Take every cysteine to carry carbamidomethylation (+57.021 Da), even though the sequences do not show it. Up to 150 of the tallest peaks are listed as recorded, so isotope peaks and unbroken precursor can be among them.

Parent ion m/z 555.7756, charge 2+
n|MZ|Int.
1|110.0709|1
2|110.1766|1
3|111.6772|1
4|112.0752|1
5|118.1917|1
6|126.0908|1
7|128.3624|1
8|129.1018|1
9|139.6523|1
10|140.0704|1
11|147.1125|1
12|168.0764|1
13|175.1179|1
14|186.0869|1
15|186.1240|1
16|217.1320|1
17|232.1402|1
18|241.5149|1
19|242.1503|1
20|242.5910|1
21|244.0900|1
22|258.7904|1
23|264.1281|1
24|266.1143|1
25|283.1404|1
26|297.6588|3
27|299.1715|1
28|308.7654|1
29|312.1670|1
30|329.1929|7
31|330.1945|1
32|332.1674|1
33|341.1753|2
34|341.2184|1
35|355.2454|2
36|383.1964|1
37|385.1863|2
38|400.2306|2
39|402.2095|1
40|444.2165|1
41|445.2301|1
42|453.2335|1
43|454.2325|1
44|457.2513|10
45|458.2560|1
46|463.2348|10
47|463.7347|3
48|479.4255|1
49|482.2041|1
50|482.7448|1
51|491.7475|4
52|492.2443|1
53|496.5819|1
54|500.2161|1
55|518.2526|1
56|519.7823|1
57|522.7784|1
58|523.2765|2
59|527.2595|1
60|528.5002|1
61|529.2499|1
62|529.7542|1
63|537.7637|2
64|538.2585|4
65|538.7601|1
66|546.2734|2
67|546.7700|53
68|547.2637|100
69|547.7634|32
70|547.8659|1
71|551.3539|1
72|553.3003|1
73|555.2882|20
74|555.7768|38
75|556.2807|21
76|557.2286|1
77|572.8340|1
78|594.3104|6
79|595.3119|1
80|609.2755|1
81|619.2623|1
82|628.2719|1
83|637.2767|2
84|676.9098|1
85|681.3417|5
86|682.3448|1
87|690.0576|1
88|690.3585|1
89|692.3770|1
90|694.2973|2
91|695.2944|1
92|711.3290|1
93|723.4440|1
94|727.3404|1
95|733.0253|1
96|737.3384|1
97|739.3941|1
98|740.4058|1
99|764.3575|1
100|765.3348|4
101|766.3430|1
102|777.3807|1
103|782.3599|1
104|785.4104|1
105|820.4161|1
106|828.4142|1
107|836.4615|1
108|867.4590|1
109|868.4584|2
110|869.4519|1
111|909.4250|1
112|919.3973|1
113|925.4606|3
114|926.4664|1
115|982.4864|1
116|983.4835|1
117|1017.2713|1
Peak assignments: y1 +R (175.1179), y2 +G (232.1402), y3 +P (329.1929), y4 +A (400.2306), y5 +G (457.2513), y6 +H (594.3104), y6++ (297.6588), y7 +S (681.3417), y7++ (341.1753), y8 +F (828.4142), y9 +P (925.4606), y9++ (463.2348), y10 +G (982.4864), y10++ (491.7475), b2 +QG (186.0869), b3 +P (283.1404), b8 (782.3599), y3-NH3 (312.1670), y7-H2O++ (332.1674), y9-H2O++ (454.2325), y10-H2O++ (482.7448), b2-H2O (168.0764), b3-NH3 (266.1143), b5-NH3 (500.2161), b6-NH3 (637.2767), b7-NH3 (694.2973), b8-NH3 (765.3348), b10-NH3 (919.3973), precursor-H2O++ (546.7700), precursor-NH3++ (547.2637), precursor++ (555.7768), immonium H (110.0709), y3 isotope (330.1945), y5 isotope (458.2560), y9++ isotope (463.7347), y10++ isotope (492.2443), precursor-NH3++ isotope (547.7634), precursor++ isotope (556.2807), y6 isotope (595.3119), y7 isotope (682.3448), b7-NH3 isotope (695.2944), b8-NH3 isotope (766.3430), y9 isotope (926.4664), y10 isotope (983.4835)
Sequence: QGPFSHGAPGR
Confidence: very strong, 99%
Mods: none; Monoisotopic mass: 1109.5366 Da; Error: +0.0 ppm; Intensity explained: 82%

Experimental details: Experimental condition: run type: standard. Fragmentation was done with HCD. Source: synthetic peptides.